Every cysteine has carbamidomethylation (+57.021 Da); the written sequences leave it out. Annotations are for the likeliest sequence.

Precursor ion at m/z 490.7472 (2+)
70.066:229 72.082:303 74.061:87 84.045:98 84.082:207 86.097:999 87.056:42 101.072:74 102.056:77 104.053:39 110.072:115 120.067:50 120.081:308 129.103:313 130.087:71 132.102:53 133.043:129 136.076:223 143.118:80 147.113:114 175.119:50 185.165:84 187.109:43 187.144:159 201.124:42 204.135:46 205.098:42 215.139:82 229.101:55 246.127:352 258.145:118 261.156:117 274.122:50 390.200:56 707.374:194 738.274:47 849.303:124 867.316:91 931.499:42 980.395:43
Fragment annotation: 147.113 [y1], 204.135 [y2], 707.374 [y6], 274.122 [b2], 129.103 [y1-H2O], 130.087 [y1-NH3], 187.109 [y2-NH3], 133.043 [a1], 246.127 [a2], 390.200 [internal EFL], 84.045 [immonium E-H2O], 84.082 [immonium K-NH3], 86.097 [immonium L/I], 87.056 [immonium N], 102.056 [immonium E], 120.081 [immonium F]
Peptide matches:
1. CLNEFLGK, unlikely, 30%
Neutral mass: 979.480 Da

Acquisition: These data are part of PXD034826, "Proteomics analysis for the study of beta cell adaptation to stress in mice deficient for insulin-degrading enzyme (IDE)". The sample originates from Mus musculus. Recorded for this sample: strain: NOD; material: pancreatic islets. Protein digestion was performed with trypsin. MS used: timsTOF. These are deconvoluted peaks, so an ion of higher charge, the precursor included, can appear at its 1+ m/z.